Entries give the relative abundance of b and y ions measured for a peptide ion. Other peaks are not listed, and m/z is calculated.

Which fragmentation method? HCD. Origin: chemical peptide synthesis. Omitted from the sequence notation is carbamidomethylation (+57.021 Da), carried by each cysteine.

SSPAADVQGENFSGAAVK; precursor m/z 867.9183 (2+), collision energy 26
147.113 3 y1
175.071 1 b2
246.181 3 y2
272.124 1 b3
317.218 4 y3
343.161 6 b4
388.255 1 y4
414.198 8 b5
445.277 3 y5
529.225 6 b6
532.309 5 y6
628.294 9 b7
679.377 3 y7
696.841 1 y14^2
756.352 6 b8
780.886 100 y16^2
793.420 6 y8
813.374 1 b9
824.402 3 y17^2
922.463 4 y9
942.416 1 b10
979.484 29 y10
1056.459 1 b11
1107.543 26 y11
1203.528 1 b12
1206.611 10 y12
1290.560 1 b13
1321.638 15 y13
1392.675 7 y14
1418.618 1 b15
1463.713 2 y15
1489.655 1 b16
1560.765 1 y16

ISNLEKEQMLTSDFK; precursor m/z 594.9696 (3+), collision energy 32
147.113 23 y1
201.123 41 b2
294.181 78 y2
315.166 25 b3
409.208 7 y3
496.240 24 y4
597.288 63 y5
613.808 19 y10^2
678.329 21 y11^2
710.372 53 y6
734.871 20 y12^2
791.893 54 y13^2
835.409 100 y14^2
841.412 32 y7
942.489 7 b8
969.471 18 y8
1073.530 6 b9
1098.514 35 y9
1226.609 18 y10
1355.651 12 y11

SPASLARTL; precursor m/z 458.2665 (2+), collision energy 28
132.102 3 y1
185.092 39 b2
233.150 2 y2
256.129 26 b3
287.190 1 y5^2
330.706 1 y6^2
342.195 2 b7^2
343.161 8 b4
366.224 1 y7^2
389.251 6 y3
392.719 3 b8^2
414.751 66 y8^2
456.245 2 b5
460.288 37 y4
527.282 1 b6
573.372 34 y5
660.404 96 y6
683.383 2 b7
731.441 100 y7
784.431 2 b8
828.494 5 y8

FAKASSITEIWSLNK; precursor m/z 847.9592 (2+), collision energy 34
147.113 66 y1
219.113 29 b2
261.156 100 y2
347.208 17 b3
374.240 33 y3
418.245 77 b4
461.272 85 y4
505.277 13 b5
592.309 16 b6
647.351 67 y5
738.906 37 y13^2
760.435 37 y6
889.478 15 y7
935.483 28 b9
990.525 53 y8
1048.567 31 b10
1103.609 21 y9
1190.642 33 y10
1277.674 75 y11
1348.711 48 y12

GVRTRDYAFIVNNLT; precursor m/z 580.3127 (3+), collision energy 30
120.066 10 y1
233.150 3 y2
343.191 3 b6^2
460.241 1 b8^2
533.775 12 b9^2
590.317 36 b10^2
639.851 27 b11^2
685.374 3 b6
696.873 48 b12^2
753.894 100 b13^2
810.436 5 b14^2

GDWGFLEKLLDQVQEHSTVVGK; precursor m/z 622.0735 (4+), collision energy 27
147.113 2 y1
173.056 9 b2
204.134 7 y2
303.203 3 y3
359.135 4 b3
364.208 1 y7^2
416.156 5 b4
428.730 2 y8^2
480.588 2 y13^3
492.759 3 y9^2
503.319 1 y5
518.282 1 y14^3
523.769 2 b9^2
542.293 5 y10^2
560.981 6 y15^3
563.225 3 b5
590.351 3 y6
603.995 6 y16^3
606.323 14 y11^2
641.690 27 y17^3
663.836 28 y12^2
690.713 29 y18^3
709.720 100 y19^3
720.378 15 y13^2
727.410 3 y7
761.387 2 b20^3
771.746 50 y20^3
776.920 7 y14^2
805.352 1 b7
840.968 4 y15^2
856.452 3 y8
905.489 3 y16^2
933.446 1 b8
984.511 3 y9
1046.531 5 b9

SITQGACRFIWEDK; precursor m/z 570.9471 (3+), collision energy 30
147.113 21 y1
201.123 44 b2
262.140 20 y2
302.171 2 b3
391.182 6 y3
577.262 18 y4
612.795 2 y9^2
641.306 37 y10^2
690.346 2 y5
705.335 17 y11^2
755.859 100 y12^2
837.414 3 y6
1021.488 2 b9
1281.604 3 y10

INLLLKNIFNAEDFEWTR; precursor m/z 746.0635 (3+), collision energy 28
175.119 17 y1
228.134 100 b2
276.167 18 y2
341.218 69 b3
454.302 29 b4
462.246 39 y3
567.386 12 b5
591.289 33 y4
627.882 13 b11^2
738.357 49 y5
809.524 18 b7
835.402 35 y13^2
853.384 91 y6
891.944 37 y14^2
922.608 30 b8
948.486 42 y15^2
981.012 10 b16^2
982.427 67 y7
1005.028 40 y16^2
1053.464 50 y8
1062.050 20 y17^2
1069.677 15 b9
1167.506 53 y9
1314.575 14 y10

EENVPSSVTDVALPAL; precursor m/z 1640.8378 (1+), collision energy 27
300.192 6 y3
373.135 3 b3
413.276 2 y4
472.204 5 b4
569.257 9 b5
743.321 4 b7
799.456 2 y8
842.389 18 b8
943.437 9 b9
1058.464 14 b10
1157.532 37 b11
1169.641 17 y12
1228.569 58 b12
1341.653 100 b13
1438.706 4 b14
1509.743 4 b15

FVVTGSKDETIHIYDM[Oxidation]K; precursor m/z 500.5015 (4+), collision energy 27
147.113 2 y1
247.144 19 b2
294.148 19 y2
346.213 1 b3
411.694 7 y6^2
518.249 10 y13^3
518.760 1 y8^2
551.931 30 y14^3
572.238 6 y4
583.282 2 y9^2
584.954 100 y15^3
591.314 4 b6
617.977 24 y16^3
618.298 14 b16^3
640.795 3 y10^2
685.323 6 y5
704.842 1 y11^2
748.359 2 y12^2
776.869 11 y13^2
822.381 3 y6
827.393 14 y14^2

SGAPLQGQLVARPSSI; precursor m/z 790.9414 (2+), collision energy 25
145.061 2 b2
216.098 3 b3
219.134 1 y2
306.166 1 y3
313.151 4 b4
403.219 20 y4
426.235 8 b5
485.788 1 y9^2
554.293 9 b6
559.320 13 y5
578.328 2 y11^2
589.836 2 b12^2
611.315 2 b7
630.357 21 y6
634.870 1 y12^2
638.362 1 b13^2
681.878 2 b14^2
683.396 100 y13^2
718.915 11 y14^2
725.394 2 b15^2
729.425 14 y7
739.373 3 b8
747.425 1 y15^2
842.509 9 y8
852.457 4 b9
951.526 5 b10
970.568 4 y9
1022.563 2 b11
1027.589 24 y10
1155.648 10 y11
1178.664 9 b12
1268.732 2 y12
1362.749 1 b14
1365.785 3 y13

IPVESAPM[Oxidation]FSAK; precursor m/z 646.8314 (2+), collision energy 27
147.113 6 y1
211.144 16 b2
305.182 3 y3
310.213 6 b3
439.255 6 b4
452.250 2 y4
526.287 2 b5
590.289 100 y11^2
696.339 24 y6
767.376 7 y7
841.412 2 b8
854.408 16 y8
983.450 32 y9
1082.519 21 y10
1179.571 7 y11

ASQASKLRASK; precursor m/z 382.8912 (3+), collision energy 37
147.113 100 y1
159.076 47 b2
234.145 22 y2
351.735 23 y6^2
395.251 43 y7^2
421.746 17 b8^2
430.769 40 y8^2
574.367 99 y5
702.462 28 y6
789.494 71 y7
860.531 38 y8